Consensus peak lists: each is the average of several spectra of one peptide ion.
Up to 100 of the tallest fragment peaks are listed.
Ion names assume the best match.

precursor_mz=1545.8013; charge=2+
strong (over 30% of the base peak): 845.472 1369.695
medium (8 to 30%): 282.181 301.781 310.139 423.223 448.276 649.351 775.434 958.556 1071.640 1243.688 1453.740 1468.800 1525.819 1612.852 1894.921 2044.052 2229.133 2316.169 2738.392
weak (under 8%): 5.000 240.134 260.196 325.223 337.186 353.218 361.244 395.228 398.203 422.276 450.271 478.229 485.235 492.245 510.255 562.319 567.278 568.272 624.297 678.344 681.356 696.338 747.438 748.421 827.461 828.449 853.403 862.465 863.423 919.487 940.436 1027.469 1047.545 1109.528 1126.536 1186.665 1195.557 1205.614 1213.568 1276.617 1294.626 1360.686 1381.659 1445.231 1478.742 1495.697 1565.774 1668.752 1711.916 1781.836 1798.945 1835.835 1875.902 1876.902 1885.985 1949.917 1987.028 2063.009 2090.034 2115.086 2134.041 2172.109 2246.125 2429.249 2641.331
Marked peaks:
845.47  y8
1369.70  y29²⁺
649.35  y6
1612.85  y16
282.18  b3
958.56  y9
1525.82  y15
310.14  int(PPD)
1071.64  y10
1453.74  y31²⁺
1468.80  y14
1243.69  y12
2738.39  y29
2044.05  y21
423.22  int(PPDL)
2229.13  y24
2316.17  y25
775.43  b8
448.28  y4
353.22  b4
478.23  int(PAPPD)
562.32  y5
510.26  int(PPDLS)
2641.33  y28
1885.99  y19
450.27  b5
1798.95  y18
1047.55  b12
862.47  b9
2429.25  y26
361.24  y3
1360.69  y29-H2O²⁺
2246.13  b25
828.45  y8-NH3
2172.11  y23
325.22  a4
1478.74  b17
1711.92  y17
1186.67  y11
2115.09  y22
422.28  a5
1565.77  b18
827.46  y8-H2O
260.20  y2
485.24  int(PVSNS)
1987.03  y20
748.42  y7
1445.23  y31-NH3²⁺
1205.61  b14
567.28  int(PPDLSG)
747.44  a8
398.20  int(PVSN)
919.49  b10
Candidate sequences:
1. ALPAPPDLSGGAGTSSVSGPQGDILPVSNSTLK: secure, 99%
Modifications: none
Molecular formula: C133H220N36O48
Theoretical neutral mass: 3089.5881 Da
Explained intensity: 81%
Backbone bonds with an ion: 28 of 32
Source protein: Endolytic peptidoglycan transglycosylase RlpA (rlpA, P10100)
Organism: Escherichia coli

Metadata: The material is from Escherichia coli. The method of fragmentation was HCD.